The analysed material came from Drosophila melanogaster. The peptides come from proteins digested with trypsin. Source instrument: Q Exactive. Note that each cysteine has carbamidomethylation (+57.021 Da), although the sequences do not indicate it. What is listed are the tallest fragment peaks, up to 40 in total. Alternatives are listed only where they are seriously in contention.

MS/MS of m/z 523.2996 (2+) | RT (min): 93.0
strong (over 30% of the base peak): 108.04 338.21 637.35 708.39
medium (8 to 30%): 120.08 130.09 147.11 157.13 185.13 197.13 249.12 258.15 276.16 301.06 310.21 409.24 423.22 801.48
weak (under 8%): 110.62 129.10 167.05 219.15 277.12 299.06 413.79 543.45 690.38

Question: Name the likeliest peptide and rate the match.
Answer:
1. (pyro)-QLLALTFEK, probability 0.99

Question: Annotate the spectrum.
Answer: immonium F 120.08 | y1-H2O 129.10 | y1-NH3 130.09 | y1 147.11 | int LA-CO 157.13 | int LA 185.13 | a2 197.13 | int TF 249.12 | y2-H2O 258.15 | y2 276.16 | int FE 277.12 | a3 310.21 | b3 338.21 | b4 409.24 | y3 423.22 | y5 637.35 | y6-H2O 690.38 | y6 708.39

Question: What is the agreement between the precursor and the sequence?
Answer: By calculation the m/z is 523.3001, which means an error of -0.9 ppm.

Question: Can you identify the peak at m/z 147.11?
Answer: m/z 147.11 represents y1, namely the last residue (K), charge 1+.

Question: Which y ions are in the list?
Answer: y1, y2, y3, y5 and y6.

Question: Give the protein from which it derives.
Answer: alanine transaminase (Alat, Q8T9D5), residues 157 to 165.